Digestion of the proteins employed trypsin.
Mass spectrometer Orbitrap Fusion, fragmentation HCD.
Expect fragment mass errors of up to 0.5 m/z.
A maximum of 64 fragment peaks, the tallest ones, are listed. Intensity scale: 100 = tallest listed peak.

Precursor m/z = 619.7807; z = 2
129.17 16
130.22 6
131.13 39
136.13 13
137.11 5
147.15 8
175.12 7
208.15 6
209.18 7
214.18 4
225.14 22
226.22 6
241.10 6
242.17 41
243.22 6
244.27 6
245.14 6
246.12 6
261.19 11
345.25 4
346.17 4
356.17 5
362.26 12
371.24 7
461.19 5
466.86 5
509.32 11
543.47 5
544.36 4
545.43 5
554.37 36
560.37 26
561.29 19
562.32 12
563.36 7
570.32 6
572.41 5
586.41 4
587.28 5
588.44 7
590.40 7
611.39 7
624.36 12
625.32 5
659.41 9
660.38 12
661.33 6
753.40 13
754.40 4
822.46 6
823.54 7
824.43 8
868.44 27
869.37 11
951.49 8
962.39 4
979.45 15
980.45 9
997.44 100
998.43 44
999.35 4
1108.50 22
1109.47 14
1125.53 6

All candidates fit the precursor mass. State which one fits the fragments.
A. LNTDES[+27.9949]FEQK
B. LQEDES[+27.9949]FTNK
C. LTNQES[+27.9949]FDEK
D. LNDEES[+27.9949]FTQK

B - LQEDES[+27.9949]FTNK.

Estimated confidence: 0.90
Assignments:
y8	997.44
y8 M+1	998.43
b2	242.17
y9-H2O++	554.37
y7	868.44
y9-NH3	1108.50
b2-NH3	225.14
y1-H2O	129.17
y8-H2O	979.45
y9-NH3 M+1	1109.47
y6	753.40
y3	362.26
y5	624.36
y4	509.32
y7 M+1	869.37
y2	261.19
y1	147.15
b3	371.24
y9	1125.53
y5 M+1	625.32
a5	587.28
y6 M+1	754.40
y3-NH3	345.25
a2	214.18